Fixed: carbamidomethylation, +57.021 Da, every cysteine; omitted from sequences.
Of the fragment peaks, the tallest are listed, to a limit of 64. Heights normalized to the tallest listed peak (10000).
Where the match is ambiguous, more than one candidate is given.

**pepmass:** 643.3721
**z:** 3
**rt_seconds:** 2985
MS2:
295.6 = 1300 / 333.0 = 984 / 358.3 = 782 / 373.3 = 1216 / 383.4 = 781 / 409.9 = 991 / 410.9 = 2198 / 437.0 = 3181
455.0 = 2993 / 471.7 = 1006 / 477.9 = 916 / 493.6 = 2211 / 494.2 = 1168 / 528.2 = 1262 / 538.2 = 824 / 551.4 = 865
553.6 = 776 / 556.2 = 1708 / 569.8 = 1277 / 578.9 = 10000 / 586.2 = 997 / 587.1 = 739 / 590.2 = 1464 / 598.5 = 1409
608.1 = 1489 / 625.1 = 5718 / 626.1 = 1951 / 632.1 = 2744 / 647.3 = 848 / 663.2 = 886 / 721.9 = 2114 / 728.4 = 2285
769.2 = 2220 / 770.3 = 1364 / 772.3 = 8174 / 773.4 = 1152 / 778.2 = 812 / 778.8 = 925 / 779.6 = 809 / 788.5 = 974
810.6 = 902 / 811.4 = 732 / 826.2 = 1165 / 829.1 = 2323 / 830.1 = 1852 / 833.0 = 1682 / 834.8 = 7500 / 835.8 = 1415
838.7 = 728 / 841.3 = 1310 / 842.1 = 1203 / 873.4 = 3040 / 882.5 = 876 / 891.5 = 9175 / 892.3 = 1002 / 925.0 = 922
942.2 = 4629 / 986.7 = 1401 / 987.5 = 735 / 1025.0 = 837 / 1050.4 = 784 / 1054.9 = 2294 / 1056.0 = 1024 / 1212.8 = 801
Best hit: LNNLTSDAILTGQTLLLK
Match confidence: 99%
Runners-up: none in contention
PTMs: none
Precursor error: -2.3 ppm
Bonds covered: 12 of 17
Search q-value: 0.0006
Organism: Trichococcus patagoniensis
Residues the ladder does not order: L1-L4, S6-D7, Q13-T14
Marked peaks:
- y6++, 358.3
- b4-H2O+ or y8++, 437.0
- b4+, 455.0
- b9++, 471.7
- y9++, 493.6
- b10++ or a5+, 528.2
- b5+, 556.2
- b11-H2O++, 569.8
- b11++, 578.9
- y11++, 586.2
- b6-H2O+, 625.1
- b14++, 721.9
- y7+, 772.3
- y7+ iso1, 773.4
- b15++, 778.2
- b8+, 829.1
- b16++, 834.8
- y8+, 873.4
- b17-H2O++, 882.5
- b17++, 891.5
- b9+, 942.2

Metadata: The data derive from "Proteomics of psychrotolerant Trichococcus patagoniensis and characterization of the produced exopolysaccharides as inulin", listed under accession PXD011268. In terms of species, the sample is from Trichococcus patagoniensis. Conditions of this sample: strain: DSM 18806T; material: cells; treatment: growth at 30 °C; extract: French press lysate, in-gel tryptic digest; fraction: gel slice d. The proteins were cleaved with trypsin. The peptide ions were fragmented by CID; the mass spectrometer was LTQ Orbitrap. Fragment masses are of low resolution, good to about 0.5 m/z.